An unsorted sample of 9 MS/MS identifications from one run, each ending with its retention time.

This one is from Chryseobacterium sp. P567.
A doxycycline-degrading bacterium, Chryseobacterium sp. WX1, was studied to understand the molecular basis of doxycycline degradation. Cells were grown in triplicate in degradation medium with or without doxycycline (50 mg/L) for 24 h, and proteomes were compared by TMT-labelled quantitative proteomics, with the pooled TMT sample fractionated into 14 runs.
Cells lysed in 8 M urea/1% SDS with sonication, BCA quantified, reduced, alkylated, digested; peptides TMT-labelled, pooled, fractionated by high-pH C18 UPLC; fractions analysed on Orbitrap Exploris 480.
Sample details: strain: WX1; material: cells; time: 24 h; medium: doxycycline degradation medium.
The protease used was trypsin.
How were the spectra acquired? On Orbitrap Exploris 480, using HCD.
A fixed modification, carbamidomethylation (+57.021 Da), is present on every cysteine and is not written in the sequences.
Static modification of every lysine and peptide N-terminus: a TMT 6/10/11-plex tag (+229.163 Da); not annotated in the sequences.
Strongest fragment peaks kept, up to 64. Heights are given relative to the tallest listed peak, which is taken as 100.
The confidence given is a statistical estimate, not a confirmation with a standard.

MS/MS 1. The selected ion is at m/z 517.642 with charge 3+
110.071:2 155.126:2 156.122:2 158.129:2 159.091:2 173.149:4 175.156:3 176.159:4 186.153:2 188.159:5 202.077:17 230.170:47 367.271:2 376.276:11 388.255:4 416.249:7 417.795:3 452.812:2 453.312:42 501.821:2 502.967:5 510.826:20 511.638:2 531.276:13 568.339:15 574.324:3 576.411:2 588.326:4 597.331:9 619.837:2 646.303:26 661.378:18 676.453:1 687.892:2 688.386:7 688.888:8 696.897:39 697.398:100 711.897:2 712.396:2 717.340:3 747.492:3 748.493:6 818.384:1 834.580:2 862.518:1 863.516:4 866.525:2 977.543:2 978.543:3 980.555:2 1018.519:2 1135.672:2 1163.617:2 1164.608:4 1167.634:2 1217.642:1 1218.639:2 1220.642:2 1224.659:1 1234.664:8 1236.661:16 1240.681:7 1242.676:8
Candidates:
#1 WDDATKK (prob. 0.99)
Ions assigned:
mz,ion
376.28,y1+
367.27,y2++
834.58,y3+
417.80,y3++
453.31,y4++
510.83,y5++
1135.67,y6+
568.34,y6++
416.25,b1+
531.28,b2+
646.30,b3+
717.34,b4+
818.38,b5+
588.33,b6++
501.82,y5-H2O++
388.26,a1+
511.64,precursor-H2O+++
159.09,immonium W
230.17,intact tag
RT (min): 23.1

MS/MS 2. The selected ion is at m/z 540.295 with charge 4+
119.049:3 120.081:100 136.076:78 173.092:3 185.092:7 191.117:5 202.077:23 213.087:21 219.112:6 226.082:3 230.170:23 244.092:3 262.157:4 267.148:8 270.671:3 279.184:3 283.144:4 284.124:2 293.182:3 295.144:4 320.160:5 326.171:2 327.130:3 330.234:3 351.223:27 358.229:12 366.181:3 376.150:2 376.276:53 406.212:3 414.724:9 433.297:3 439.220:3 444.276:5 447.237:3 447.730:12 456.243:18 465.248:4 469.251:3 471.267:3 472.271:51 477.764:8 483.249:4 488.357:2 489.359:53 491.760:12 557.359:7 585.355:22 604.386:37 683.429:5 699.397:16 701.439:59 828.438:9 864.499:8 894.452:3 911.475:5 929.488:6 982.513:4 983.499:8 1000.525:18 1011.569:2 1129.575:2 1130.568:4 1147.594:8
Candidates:
#1 QNLNETAFFYPDLK (prob. 0.99)
Ions assigned:
mz,ion
376.28,y1+
489.36,y2+
604.39,y3+
701.44,y4+
351.22,y4++
864.50,y5+
1011.57,y6+
358.23,b1+
472.27,b2+
585.36,b3+
699.40,b4+
828.44,b5+
929.49,b6+
1000.53,b7+
1147.59,b8+
683.43,y4-H2O+
911.48,b6-H2O+
982.51,b7-H2O+
983.50,b7-NH3+
1129.58,b8-H2O+
1130.57,b8-NH3+
330.23,a1+
444.28,a2+
557.36,a3+
173.09,internal TA
185.09,internal PD-CO
191.12,internal AF-CO
213.09,internal PD
219.11,internal AF
226.08,internal NE-H2O
244.09,internal NE
267.15,internal FF-CO
295.14,internal FF
320.16,internal TAF
326.17,internal PDL
366.18,internal AFF
376.15,internal YPD
120.08,immonium F
136.08,immonium Y
230.17,intact tag
RT (min): 40.1

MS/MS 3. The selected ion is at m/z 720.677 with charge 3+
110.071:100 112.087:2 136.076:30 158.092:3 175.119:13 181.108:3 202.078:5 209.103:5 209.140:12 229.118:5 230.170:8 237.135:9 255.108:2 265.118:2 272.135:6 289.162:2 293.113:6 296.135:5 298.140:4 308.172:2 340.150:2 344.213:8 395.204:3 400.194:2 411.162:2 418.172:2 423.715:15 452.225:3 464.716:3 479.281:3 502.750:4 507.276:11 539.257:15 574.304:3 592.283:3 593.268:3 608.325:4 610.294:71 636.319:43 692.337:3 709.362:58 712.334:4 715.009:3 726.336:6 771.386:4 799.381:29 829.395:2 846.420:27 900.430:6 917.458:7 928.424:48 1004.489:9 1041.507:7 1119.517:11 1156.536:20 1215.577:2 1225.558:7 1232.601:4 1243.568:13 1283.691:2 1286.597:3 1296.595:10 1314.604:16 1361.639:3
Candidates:
#1 NYEYELDSAHVASYNR (prob. 0.99)
Ions assigned:
mz,ion
175.12,y1+
289.16,y2+
452.23,y3+
539.26,y4+
610.29,y5+
709.36,y6+
846.42,y7+
423.72,y7++
917.46,y8+
1004.49,y9+
502.75,y9++
1119.52,y10+
1232.60,y11+
1361.64,y12+
344.21,b1+
507.28,b2+
636.32,b3+
799.38,b4+
928.42,b5+
1041.51,b6+
1156.54,b7+
1243.57,b8+
1314.60,b9+
726.34,b10++
158.09,y1-NH3+
272.14,y2-NH3+
592.28,y5-H2O+
593.27,y5-NH3+
692.34,y6-NH3+
829.40,y7-NH3+
900.43,y8-NH3+
1215.58,y11-NH3+
1225.56,b8-H2O+
1296.60,b9-H2O+
479.28,a2+
608.33,a3+
771.39,a4+
715.01,precursor-NH3+++
181.11,internal AH-CO
209.10,internal AH
209.14,internal HV-CO
229.12,internal LD
237.14,internal HV
265.12,internal YE-CO
293.11,internal YE
296.14,internal SAH
308.17,internal AHV
395.20,internal SAHV
411.16,internal DSAH
110.07,immonium H
112.09,immonium R-NH3
136.08,immonium Y
230.17,intact tag
RT (min): 26.1

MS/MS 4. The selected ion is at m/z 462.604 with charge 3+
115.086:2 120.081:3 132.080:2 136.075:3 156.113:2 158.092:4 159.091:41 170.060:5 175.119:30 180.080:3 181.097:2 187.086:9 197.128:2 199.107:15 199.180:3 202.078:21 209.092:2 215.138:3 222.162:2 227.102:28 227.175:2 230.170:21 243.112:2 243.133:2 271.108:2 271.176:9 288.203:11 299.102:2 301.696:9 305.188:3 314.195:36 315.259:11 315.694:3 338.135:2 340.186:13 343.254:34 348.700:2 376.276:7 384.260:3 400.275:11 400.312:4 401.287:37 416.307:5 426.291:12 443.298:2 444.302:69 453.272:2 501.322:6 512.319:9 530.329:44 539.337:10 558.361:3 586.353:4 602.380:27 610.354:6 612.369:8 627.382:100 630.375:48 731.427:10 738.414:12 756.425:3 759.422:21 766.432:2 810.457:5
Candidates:
#1 ITWEPEILR (prob. 0.99)
Ions assigned:
mz,ion
175.12,y1+
288.20,y2+
401.29,y3+
530.33,y4+
627.38,y5+
314.20,y5++
756.43,y6+
343.25,b1+
444.30,b2+
630.38,b3+
759.42,b4+
158.09,y1-NH3+
271.18,y2-NH3+
384.26,y3-NH3+
512.32,y4-H2O+
610.35,y5-NH3+
305.19,y5-H2O++
738.41,y6-H2O+
426.29,b2-H2O+
612.37,b3-H2O+
315.26,a1+
416.31,a2+
602.38,a3+
731.43,a4+
199.11,internal EP-CO
199.18,internal IL-CO
209.09,internal EP-H2O
215.14,internal EI-CO
227.10,internal EP
227.18,internal IL
243.13,internal EI
340.19,internal PEI
453.27,internal PEIL
159.09,immonium W
230.17,intact tag
RT (min): 38.4

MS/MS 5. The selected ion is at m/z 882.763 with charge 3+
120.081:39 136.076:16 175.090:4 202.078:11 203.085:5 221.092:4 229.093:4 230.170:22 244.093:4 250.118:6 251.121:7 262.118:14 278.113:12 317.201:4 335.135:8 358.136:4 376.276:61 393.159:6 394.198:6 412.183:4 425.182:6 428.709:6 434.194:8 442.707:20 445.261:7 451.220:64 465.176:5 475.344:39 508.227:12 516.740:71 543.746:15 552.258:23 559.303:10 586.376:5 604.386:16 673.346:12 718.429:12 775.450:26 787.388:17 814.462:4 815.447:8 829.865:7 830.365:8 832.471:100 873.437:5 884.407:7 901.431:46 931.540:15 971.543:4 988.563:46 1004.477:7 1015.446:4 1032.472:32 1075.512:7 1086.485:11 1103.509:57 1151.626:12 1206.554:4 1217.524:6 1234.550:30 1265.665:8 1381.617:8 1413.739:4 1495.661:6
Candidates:
#1 SQNNNNMAMFNYGVGGNEVK (prob. 0.99)
Ions assigned:
mz,ion
376.28,y1+
475.34,y2+
604.39,y3+
718.43,y4+
775.45,y5+
832.47,y6+
931.54,y7+
988.56,y8+
1151.63,y9+
1265.67,y10+
873.44,y14++
317.20,b1+
445.26,b2+
559.30,b3+
673.35,b4+
787.39,b5+
901.43,b6+
1032.47,b7+
1103.51,b8+
1234.55,b9+
1381.62,b10+
1495.66,b11+
586.38,y3-H2O+
814.46,y6-H2O+
815.45,y6-NH3+
971.54,y8-NH3+
884.41,b6-NH3+
1015.45,b7-NH3+
1086.49,b8-NH3+
1217.52,b9-NH3+
1004.48,a7+
1075.51,a8+
1206.55,a9+
175.09,internal MA-CO
203.09,internal MA
221.09,internal YG
229.09,internal NN
244.09,internal NE
250.12,internal NY-CO
262.12,internal FN
278.11,internal NY
335.14,internal NYG
358.14,internal GGNE
393.16,internal MFN
425.18,internal FNY
120.08,immonium F
136.08,immonium Y
230.17,intact tag
RT (min): 33.1

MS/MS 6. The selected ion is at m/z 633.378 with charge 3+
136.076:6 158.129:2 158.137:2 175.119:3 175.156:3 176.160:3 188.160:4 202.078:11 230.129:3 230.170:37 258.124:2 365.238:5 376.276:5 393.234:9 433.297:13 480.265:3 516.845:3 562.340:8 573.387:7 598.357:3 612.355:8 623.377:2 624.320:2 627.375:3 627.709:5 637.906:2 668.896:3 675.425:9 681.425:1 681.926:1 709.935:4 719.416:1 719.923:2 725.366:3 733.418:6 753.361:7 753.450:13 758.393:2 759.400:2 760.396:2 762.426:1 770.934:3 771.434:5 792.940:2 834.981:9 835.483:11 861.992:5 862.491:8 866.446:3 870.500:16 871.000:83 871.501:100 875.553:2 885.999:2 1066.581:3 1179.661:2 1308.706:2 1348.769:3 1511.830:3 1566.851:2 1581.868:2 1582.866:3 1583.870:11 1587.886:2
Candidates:
#1 YSGSELKLEGK (prob. 0.99)
Ions assigned:
mz,ion
376.28,y1+
433.30,y2+
562.34,y3+
675.43,y4+
516.85,y5++
573.39,y6++
637.91,y7++
681.43,y8++
709.94,y9++
753.45,y10++
393.23,b1+
480.27,b2+
624.32,b4+
753.36,b5+
866.45,b6+
612.36,b7++
668.90,b8++
733.42,b9++
365.24,a1+
725.37,a5+
627.38,precursor-H2O+++
627.71,precursor-NH3+++
136.08,immonium Y
230.17,intact tag
681.93,y8++ 13C
RT (min): 27.7

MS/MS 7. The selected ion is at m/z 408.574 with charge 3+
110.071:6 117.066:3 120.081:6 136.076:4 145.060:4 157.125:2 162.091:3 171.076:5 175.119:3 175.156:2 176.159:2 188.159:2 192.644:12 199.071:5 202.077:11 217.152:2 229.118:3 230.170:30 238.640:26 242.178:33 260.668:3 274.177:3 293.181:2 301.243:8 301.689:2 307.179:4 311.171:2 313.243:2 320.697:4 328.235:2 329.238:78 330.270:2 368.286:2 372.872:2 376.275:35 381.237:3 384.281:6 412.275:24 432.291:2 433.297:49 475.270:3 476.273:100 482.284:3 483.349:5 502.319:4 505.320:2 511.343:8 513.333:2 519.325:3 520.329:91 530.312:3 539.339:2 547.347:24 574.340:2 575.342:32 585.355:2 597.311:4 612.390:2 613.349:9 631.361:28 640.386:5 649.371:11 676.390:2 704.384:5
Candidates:
#1 VM(ox)VESGK (prob. 0.99)
Ions assigned:
mz,ion
376.28,y1+
433.30,y2+
217.15,y2++
520.33,y3+
260.67,y3++
649.37,y4+
329.24,b1+
476.27,b2+
575.34,b3+
704.38,b4+
502.32,y3-H2O+
631.36,y4-H2O+
412.28,b2-CH4SO+
511.34,b3-CH4SO+
640.39,b4-CH4SO+
301.24,a1+
547.35,a3+
676.39,a4+
117.07,internal SG-CO
145.06,internal SG
229.12,internal VE
230.17,intact tag
RT (min): 18.9

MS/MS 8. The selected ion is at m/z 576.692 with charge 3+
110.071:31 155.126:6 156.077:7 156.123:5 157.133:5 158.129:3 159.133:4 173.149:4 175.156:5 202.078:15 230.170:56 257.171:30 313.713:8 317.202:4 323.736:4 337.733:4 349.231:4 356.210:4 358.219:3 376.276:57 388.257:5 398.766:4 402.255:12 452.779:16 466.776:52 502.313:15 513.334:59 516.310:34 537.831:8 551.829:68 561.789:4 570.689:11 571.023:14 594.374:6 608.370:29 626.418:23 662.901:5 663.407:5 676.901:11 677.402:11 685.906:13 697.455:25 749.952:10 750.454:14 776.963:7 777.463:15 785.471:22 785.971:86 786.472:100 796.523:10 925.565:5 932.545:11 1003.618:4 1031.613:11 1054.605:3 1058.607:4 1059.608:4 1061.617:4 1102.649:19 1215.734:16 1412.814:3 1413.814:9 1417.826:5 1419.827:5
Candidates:
#1 SKEEVALHK (prob. 0.99)
Ions assigned:
mz,ion
376.28,y1+
513.33,y2+
257.17,y2++
626.42,y3+
313.71,y3++
697.46,y4+
349.23,y4++
796.52,y5+
398.77,y5++
925.57,y6+
1054.61,y7+
317.20,b1+
337.73,b2++
402.26,b3++
932.55,b4+
466.78,b4++
1031.61,b5+
516.31,b5++
1102.65,b6+
551.83,b6++
1215.73,b7+
608.37,b7++
676.90,b8++
786.47,b3-NH3+
1003.62,a5+
570.69,precursor-H2O+++
110.07,immonium H
230.17,intact tag
571.02,precursor-H2O+++ 13C
677.40,b8++ 13C
RT (min): 20.0

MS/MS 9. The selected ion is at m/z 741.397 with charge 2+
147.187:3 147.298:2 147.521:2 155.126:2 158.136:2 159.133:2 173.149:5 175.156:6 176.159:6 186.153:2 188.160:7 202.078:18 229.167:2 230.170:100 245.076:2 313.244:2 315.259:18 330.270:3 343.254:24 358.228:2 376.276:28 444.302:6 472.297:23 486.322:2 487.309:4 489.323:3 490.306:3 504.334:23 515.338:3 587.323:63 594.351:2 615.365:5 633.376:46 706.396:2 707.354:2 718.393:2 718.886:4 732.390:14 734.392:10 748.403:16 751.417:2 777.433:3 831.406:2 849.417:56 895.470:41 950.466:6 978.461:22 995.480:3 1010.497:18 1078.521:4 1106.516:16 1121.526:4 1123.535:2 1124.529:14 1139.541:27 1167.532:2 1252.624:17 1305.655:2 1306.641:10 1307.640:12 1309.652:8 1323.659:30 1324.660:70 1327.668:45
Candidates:
#1 LEDFDEQK (prob. 0.99)
Ions assigned:
mz,ion
376.28,y1+
504.33,y2+
633.38,y3+
748.40,y4+
895.47,y5+
1010.50,y6+
1139.54,y7+
343.25,b1+
472.30,b2+
587.32,b3+
734.39,b4+
849.42,b5+
978.46,b6+
1106.52,b7+
486.32,y2-H2O+
487.31,y2-NH3+
615.37,y3-H2O+
1121.53,y7-H2O+
831.41,b5-H2O+
315.26,a1+
444.30,a2+
706.40,a4+
950.47,a6+
1078.52,a7+
732.39,precursor-H2O++
245.08,internal ED
230.17,intact tag
RT (min): 29.2